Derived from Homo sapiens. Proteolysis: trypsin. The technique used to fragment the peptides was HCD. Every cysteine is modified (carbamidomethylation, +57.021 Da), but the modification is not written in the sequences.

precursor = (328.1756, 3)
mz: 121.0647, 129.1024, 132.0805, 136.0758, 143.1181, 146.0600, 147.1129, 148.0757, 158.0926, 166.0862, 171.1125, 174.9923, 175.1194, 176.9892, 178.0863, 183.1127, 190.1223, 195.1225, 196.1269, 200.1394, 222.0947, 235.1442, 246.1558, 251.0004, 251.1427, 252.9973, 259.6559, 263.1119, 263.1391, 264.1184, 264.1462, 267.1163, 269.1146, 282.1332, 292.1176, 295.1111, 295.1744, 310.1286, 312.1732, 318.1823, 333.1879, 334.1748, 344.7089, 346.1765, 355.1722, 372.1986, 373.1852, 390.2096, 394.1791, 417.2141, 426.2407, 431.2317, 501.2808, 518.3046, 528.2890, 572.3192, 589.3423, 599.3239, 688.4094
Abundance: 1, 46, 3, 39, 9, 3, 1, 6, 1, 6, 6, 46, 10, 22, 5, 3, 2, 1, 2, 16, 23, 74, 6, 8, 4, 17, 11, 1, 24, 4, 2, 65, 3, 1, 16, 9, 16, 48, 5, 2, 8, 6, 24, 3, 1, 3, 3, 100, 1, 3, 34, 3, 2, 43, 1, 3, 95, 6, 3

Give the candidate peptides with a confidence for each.
#1 MYVAKGSAR | very high

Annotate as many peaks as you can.
imm Y 136.08
int. VA-CO 143.12
y1-NH3 158.09
int. VA 171.11
y1 175.12
int. AK 200.14
int. YV-CO 235.14
y2 246.16
y5-NH3 2+ 251.14
y5 2+ 259.66
int. YV 263.14
a2 267.12
b2 295.11
y6 2+ 295.17
y3 333.19
int. YVA 334.17
y7 2+ 344.71
y4-H2O 372.20
y4-NH3 373.19
y4 390.21
b3 394.18
y8 2+ 426.24
y5-NH3 501.28
y5 518.30
y6-NH3 572.32
y6 589.34
y7 688.41

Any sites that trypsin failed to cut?
Yes, 1; the enzyme did not cut after K5.

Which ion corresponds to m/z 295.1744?
The ion y6 2+ accounts for m/z 295.1744: the last 6 residues (AKGSAR), charge 2+.